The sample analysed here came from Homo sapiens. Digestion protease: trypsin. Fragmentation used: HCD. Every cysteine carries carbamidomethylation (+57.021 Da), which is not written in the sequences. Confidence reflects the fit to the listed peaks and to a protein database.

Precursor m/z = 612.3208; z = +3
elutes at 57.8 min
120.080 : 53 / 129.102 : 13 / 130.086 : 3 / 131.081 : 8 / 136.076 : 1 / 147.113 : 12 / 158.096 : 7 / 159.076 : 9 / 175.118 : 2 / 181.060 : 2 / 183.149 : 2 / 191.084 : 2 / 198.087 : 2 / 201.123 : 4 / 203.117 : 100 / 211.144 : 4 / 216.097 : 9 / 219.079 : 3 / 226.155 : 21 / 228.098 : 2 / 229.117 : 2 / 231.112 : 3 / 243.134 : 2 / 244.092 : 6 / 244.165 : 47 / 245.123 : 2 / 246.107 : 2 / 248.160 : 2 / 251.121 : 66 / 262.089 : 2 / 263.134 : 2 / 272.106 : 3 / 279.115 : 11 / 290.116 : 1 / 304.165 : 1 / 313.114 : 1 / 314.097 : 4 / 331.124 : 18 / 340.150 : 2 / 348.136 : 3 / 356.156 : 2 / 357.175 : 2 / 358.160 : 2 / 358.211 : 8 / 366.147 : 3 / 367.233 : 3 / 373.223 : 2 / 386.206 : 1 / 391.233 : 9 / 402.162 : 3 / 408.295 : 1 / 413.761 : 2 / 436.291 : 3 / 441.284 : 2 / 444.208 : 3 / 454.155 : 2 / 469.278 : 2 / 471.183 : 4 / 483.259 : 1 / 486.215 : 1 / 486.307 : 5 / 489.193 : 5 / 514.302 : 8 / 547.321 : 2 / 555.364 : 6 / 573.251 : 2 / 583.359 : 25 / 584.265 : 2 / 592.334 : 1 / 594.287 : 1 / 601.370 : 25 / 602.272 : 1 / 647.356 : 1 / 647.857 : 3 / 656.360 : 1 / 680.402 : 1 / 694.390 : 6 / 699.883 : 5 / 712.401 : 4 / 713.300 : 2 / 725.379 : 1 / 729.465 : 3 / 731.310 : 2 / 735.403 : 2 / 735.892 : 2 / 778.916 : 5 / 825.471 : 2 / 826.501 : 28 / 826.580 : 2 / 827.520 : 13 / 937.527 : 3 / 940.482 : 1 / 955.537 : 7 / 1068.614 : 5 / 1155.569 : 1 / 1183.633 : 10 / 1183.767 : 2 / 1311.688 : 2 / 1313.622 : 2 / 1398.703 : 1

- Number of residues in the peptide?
  Length: 16 residues.

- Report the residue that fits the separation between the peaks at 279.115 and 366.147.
  The spacing of 87.032 matches serine (S), whose residue mass is 87.032.

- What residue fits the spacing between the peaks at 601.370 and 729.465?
  It works out to 128.095, which fits lysine (K) (residue mass 128.095).

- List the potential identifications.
  1. FMSASQDLEPKPLFPK, 99%

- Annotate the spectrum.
  251.121 [a2]; 120.080 [F immonium]; 244.165 [y2]; 601.370 [y5]; 583.359 [int. PKPLF]; 226.155 [y2-H2O]; 331.124 [int. SQD]; 129.102 [y1-H2O]; 147.113 [y1]; 279.115 [b2]; 391.233 [y3]; 358.211 [int. PLF]; 486.307 [y4-H2O]; 778.916 [y14^2]; 699.883 [y12^2]; 272.106 [int. MSA-H2O]; 402.162 [int. ASQD]; 436.291 [int. PKPL]; 729.465 [y6]; 647.857 [y11-NH3^2]; 444.208 [int. SQDL]; 366.147 [b3]; 130.086 [y1-NH3]; 348.136 [b3-H2O]; 1313.622 [b12-H2O]; 373.223 [y3-H2O]; 246.107 [int. SAS]; 413.761 [y7^2]; 228.098 [int. SAS-H2O]; 735.403 [y13^2]; 357.175 [int. QDL]; 358.160 [int. DLE]; 340.150 [int. DLE-H2O]; 469.278 [y8-H2O^2]; 647.356 [y11-H2O^2]; 313.114 [int. SQD-H2O]; 592.334 [y10^2]; 290.116 [int. MSA]; 486.215 [int. QDLE]; 656.360 [y11^2]

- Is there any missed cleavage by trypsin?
  There are none.

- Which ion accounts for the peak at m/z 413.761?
  The signal at m/z 413.761 corresponds to y7^2, namely the last 7 residues (PKPLFPK), charge 2+.